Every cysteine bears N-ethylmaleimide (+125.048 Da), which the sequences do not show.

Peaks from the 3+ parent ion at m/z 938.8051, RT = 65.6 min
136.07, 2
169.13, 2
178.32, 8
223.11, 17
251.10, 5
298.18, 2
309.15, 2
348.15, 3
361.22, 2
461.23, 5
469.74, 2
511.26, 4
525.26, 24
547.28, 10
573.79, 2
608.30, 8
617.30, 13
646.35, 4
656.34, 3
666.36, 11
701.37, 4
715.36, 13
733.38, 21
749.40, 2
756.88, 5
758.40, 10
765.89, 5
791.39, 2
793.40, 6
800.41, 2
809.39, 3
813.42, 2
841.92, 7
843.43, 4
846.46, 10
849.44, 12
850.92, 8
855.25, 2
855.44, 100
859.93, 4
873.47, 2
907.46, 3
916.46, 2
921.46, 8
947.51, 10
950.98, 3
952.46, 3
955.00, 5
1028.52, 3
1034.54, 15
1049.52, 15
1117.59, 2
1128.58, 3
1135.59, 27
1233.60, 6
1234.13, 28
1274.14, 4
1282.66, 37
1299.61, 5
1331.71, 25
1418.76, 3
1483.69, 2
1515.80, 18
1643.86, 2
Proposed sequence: SYPPNSLFHQQPSPVTSTISVGEVSR (very strong, 99%)
PTMs: none
Formula: C124H192N34O41
Calculated monoisotopic mass: 2813.3984 Da
Precursor error: -1.8 ppm
Explained intensity: 71%
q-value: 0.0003
Matched peaks: 136.07 (immonium Y), 223.11 (a2), 251.10 (b2), 298.18 (internal PVT), 309.15 (internal PPN), 348.15 (b3), 361.22 (y3), 547.28 (y5), 646.35 (y6), 656.34 (internal PPNSLF), 666.36 (y13++), 701.37 (y14-NH3++), 715.36 (y7-H2O), 733.38 (y7), 749.40 (y15-H2O++), 758.40 (y15++), 813.42 (y16-H2O++), 846.46 (y8), 855.44 (y24+++), 947.51 (y9), 955.00 (y18++), 1028.52 (y19++), 1034.54 (y10), 1117.59 (y11-H2O), 1128.58 (y21++), 1135.59 (y11), 1234.13 (y23++), 1274.14 (y24-NH3++), 1282.66 (y24++), 1299.61 (b11), 1331.71 (y13), 1418.76 (y14), 1483.69 (b13), 1515.80 (y15), 1643.86 (y16)

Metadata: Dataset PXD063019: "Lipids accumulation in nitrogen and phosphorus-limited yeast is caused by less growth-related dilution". The study covers Yarrowia lipolytica and Rhodotorula toruloides. The sample was digested using trypsin. Note that fragmentation was by HCD.